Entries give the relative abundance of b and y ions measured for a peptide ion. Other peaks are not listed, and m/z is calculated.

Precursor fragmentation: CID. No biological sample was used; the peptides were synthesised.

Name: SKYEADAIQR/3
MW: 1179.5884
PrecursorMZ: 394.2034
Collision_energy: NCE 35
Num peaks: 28
152.092 15 y2^2+
175.119 91 y1
190.102 3 b3^2+
208.634 61 y3^2+
216.134 49 b2
244.153 108 y4^2+
254.624 30 b4^2+
290.142 52 b5^2+
301.666 146 y5^2+
303.178 525 y2
337.185 999 y6^2+
347.656 173 b6^2+
379.198 110 b3
383.174 359 b7^2+
401.706 14 y7^2+
416.262 420 y3
439.716 137 b8^2+
483.238 209 y8^2+
487.299 113 y4
503.746 52 b9^2+
508.240 61 b4
547.285 32 y9^2+
579.277 49 b5
602.326 77 y5
673.363 28 y6
694.304 66 b6
765.341 80 b7
878.425 3 b8

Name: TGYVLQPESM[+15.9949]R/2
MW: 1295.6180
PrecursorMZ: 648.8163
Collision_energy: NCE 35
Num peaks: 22
318.145 2 y5^2+
322.140 164 b3
322.154 164 y2
382.174 1 y6^2+
409.186 31 y3
421.208 149 b4
438.716 8 y7^2+
488.250 31 y8^2+
534.292 279 b5
538.229 20 y4
569.782 61 y9^2+
598.292 4 y10^2+
635.282 999 y5
662.351 201 b6
759.404 9 b7
763.340 468 y6
876.424 340 y7
888.446 22 b8
975.478 103 b9
975.493 103 y8
1122.514 10 b10
1138.556 3 y9

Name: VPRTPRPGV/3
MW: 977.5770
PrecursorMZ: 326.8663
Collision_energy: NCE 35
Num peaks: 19
118.086 3 y1
175.108 1 y2
177.118 1 b3^2+
197.128 3 b2
227.642 11 b4^2+
263.161 4 y5^2+
272.160 12 y3
276.169 1 b5^2+
313.685 1 y6^2+
353.230 1 b3
354.219 28 b6^2+
391.735 22 y7^2+
402.746 2 b7^2+
428.262 1 y4
431.256 80 b8^2+
440.262 999 y8^2+
454.277 3 b4
525.314 7 y5
626.362 1 y6

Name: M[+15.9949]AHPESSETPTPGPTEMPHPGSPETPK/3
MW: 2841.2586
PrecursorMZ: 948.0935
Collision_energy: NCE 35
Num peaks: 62
291.621 4 b5^2+
335.137 19 b6^2+
345.213 20 y3
356.139 75 b3
358.185 4 y7^2+
406.711 6 y8^2+
443.174 4 b8^2+
453.191 4 b4
474.256 8 y4
475.241 30 y9^2+
493.698 7 b9^2+
523.767 17 y10^2+
542.224 6 b10^2+
571.309 75 y5
582.234 14 b5
589.287 27 y11^2+
592.748 9 b11^2+
641.274 15 b12^2+
658.341 16 y6
669.266 16 b6
704.332 9 y13^2+
715.362 23 y7
718.312 8 b14^2+
752.859 98 y14^2+
756.298 14 b7
768.835 16 b15^2+
781.369 27 y15^2+
812.415 359 y8
829.896 999 y16^2+
833.357 46 b16^2+
885.341 90 b8
898.877 71 b17^2+
928.946 161 y18^2+
979.470 114 y19^2+
986.388 122 b9
1015.933 160 b19^2+
1043.991 6 y20^2+
1046.526 251 y10
1064.459 2 b20^2+
1083.441 15 b10
1087.507 27 y21^2+
1092.970 7 b21^2+
1131.023 55 y22^2+
1177.567 56 y11
1184.489 295 b11
1195.544 31 y23^2+
1244.071 487 y24^2+
1300.057 52 b25^2+
1306.610 22 y12
1312.600 18 y25^2+
1338.563 32 b13
1348.584 3 b26^2+
1407.657 10 y13
1435.616 3 b14
1504.710 23 y14
1536.663 3 b15
1561.732 21 y15
1658.784 55 y16
1665.706 10 b16
1759.832 6 y17
1796.747 21 b17
1856.885 5 y18

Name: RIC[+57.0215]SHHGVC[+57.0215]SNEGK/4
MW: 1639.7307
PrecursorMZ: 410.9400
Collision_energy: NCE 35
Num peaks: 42
147.113 11 y1
167.092 7 y3^2+
204.134 181 y2
215.615 21 b3^2+
224.114 9 y4^2+
259.131 22 b4^2+
264.462 12 b6^3+
267.630 21 y5^2+
270.192 19 b2
283.470 42 b7^3+
316.492 276 b8^3+
329.815 9 y9^3+
333.177 267 y3
347.645 277 y6^2+
369.836 585 b9^3+
375.502 36 y10^3+
396.190 84 b6^2+
398.847 66 b10^3+
404.512 81 y11^3+
424.701 224 b7^2+
425.690 181 y8^2+
430.223 64 b3
436.861 226 b11^3+
447.220 179 y4
457.856 26 y12^3+
474.235 999 b8^2+
479.875 575 b12^3+
494.219 9 y9^2+
498.882 75 b13^3+
517.255 96 b4
534.252 372 y5
554.250 214 b9^2+
562.749 31 y10^2+
597.766 51 b10^2+
606.265 10 y11^2+
654.788 182 b11^2+
686.280 13 y12^2+
694.282 224 y6
742.822 21 y13^2+
791.373 3 b6
947.463 1 b8
987.431 5 y9

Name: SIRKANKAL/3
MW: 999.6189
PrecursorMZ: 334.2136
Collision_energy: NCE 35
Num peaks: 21
132.102 156 y1
166.121 1 y3^2+
179.116 9 b3^2+
201.123 51 b2
203.139 44 y2
223.142 6 y4^2+
243.163 45 b4^2+
258.661 61 y5^2+
278.682 86 b5^2+
322.708 280 y6^2+
357.224 19 b3
399.751 419 b7^2+
400.759 241 y7^2+
435.269 696 b8^2+
445.277 999 y4
457.301 47 y8^2+
485.319 58 b4
516.314 37 y5
556.357 11 b5
644.409 4 y6
670.399 21 b6

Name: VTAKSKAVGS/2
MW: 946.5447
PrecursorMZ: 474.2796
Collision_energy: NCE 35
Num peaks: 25
163.071 81 y2
201.123 337 b2
231.140 4 y5^2+
244.147 92 b5^2+
262.140 60 y3
272.160 20 b3
308.195 5 b6^2+
333.177 44 y4
338.703 102 y7^2+
343.713 72 b7^2+
374.222 687 y8^2+
393.248 294 b8^2+
400.255 91 b4
421.758 458 b9^2+
424.745 999 y9^2+
461.272 116 y5
487.287 71 b5
548.304 804 y6
615.382 142 b6
676.399 413 y7
686.420 418 b7
747.436 928 y8
785.488 255 b8
842.509 81 b9
848.484 106 y9

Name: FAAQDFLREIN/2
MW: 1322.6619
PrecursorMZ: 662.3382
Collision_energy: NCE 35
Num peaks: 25
219.113 37 b2
246.145 22 y2
290.150 29 b3
375.187 15 y3
396.224 1 y6^2+
418.208 43 b4
453.738 1 y7^2+
475.248 48 b8^2+
531.289 266 y4
533.235 83 b5
539.769 996 b9^2+
553.285 106 y9^2+
588.804 14 y10^2+
596.311 999 b10^2+
644.373 95 y5
680.304 31 b6
791.441 114 y6
793.388 89 b7
906.468 140 y7
949.489 129 b8
1034.526 57 y8
1078.532 423 b9
1105.564 62 y9
1176.601 4 y10
1191.616 243 b10

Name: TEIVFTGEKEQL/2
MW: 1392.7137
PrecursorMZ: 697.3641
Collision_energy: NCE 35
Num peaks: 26
231.098 131 b2
260.160 45 y2
344.182 200 b3
352.185 3 y6^2+
389.203 20 y3
443.250 164 b4
476.243 3 y8^2+
503.266 7 b9^2+
517.298 137 y4
525.777 8 y9^2+
567.787 152 b10^2+
582.319 82 y10^2+
590.318 123 b5
631.817 999 b11^2+
646.341 79 y5
691.366 2 b6
703.362 93 y6
748.388 22 b7
804.410 267 y7
877.430 93 b8
951.478 424 y8
1005.525 72 b9
1050.547 186 y9
1134.568 180 b10
1163.631 69 y10
1262.626 34 b11

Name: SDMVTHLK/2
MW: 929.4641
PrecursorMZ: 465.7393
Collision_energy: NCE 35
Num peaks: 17
147.113 49 y1
203.066 239 b2
260.197 142 y2
299.190 2 y5^2+
334.107 359 b3
336.145 3 b6^2+
364.710 999 y6^2+
397.256 143 y3
422.223 187 y7^2+
433.175 180 b4
498.303 915 y4
534.223 39 b5
597.372 757 y5
671.282 118 b6
728.412 697 y6
784.366 199 b7
843.439 23 y7